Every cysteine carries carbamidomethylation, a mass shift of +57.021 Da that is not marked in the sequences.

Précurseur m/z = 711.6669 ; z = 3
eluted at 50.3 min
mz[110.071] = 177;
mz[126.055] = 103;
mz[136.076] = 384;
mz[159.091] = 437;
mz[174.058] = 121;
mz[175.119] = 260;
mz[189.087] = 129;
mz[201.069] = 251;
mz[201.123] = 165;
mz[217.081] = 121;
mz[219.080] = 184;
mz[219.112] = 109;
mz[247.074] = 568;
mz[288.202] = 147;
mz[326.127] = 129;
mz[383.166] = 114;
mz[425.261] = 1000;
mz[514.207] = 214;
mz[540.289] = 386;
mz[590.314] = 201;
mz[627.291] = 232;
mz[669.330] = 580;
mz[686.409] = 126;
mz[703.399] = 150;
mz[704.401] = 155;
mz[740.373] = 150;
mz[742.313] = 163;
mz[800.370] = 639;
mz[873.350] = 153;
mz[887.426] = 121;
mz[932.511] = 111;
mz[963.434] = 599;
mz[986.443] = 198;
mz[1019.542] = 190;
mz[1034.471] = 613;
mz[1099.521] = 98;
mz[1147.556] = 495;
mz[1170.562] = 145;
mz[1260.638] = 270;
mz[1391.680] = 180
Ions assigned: [(425.261, "y3+"), (800.370, "y6+"), (1034.471, "y8+"), (963.434, "y7+"), (669.330, "y5+"), (247.074, "b2+"), (1147.556, "y9+"), (540.289, "y4+"), (136.076, "imm. Y"), (1260.638, "y10+"), (175.119, "y1+"), (986.443, "b9+"), (219.080, "a2+"), (1391.680, "y11+"), (110.071, "imm. H"), (201.123, "internal-IS"), (742.313, "b7+"), (873.350, "b8+"), (288.202, "y2+"), (1170.562, "b11+"), (326.127, "internal-GHM"), (189.087, "internal-ST"), (887.426, "y15++"), (383.166, "internal-STGH"), (1099.521, "b10+")]
Peptide call: MDISTGHMILAYMEDHLR (secure, 99%)
Error: -3.0 ppm | Explained intensity: 75% | Taxon: Homo sapiens | Precursor neutral mass: 2131.979 Da

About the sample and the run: Taxon: Homo sapiens. The data were collected using HCD fragmentation.